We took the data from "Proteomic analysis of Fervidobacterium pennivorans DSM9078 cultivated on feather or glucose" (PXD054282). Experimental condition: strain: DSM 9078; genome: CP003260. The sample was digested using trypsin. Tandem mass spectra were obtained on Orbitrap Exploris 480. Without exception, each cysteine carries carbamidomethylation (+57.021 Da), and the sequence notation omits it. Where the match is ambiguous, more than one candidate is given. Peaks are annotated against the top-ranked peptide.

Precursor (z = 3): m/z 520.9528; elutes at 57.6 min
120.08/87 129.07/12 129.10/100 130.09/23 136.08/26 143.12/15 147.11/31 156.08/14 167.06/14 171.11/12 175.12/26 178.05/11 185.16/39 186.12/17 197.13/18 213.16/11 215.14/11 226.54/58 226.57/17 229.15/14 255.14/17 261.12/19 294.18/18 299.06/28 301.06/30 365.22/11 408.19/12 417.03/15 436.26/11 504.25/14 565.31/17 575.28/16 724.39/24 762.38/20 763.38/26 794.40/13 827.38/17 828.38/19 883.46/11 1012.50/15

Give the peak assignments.
120.08 immonium F, 129.10 y(1)-H2O, 130.09 y(1)-NH3, 143.12 a(2), 147.11 y(1), 171.11 b(2), 294.18 y(2), 365.22 y(3), 436.26 internal GKLH, 575.28 y(9)++, 724.39 y(12)++, 883.46 y(7), 1012.50 y(8)

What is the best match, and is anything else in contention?
#1 LGKLHELEFEAFK	99%

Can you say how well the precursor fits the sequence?
Theoretical m/z = 520.9522, thus error = +1.1 ppm.

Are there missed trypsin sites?
Yes, 1: after K3.

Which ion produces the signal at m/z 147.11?
The ion observed at m/z 147.11 is y(1). It represents the last residue (K), charge 1+.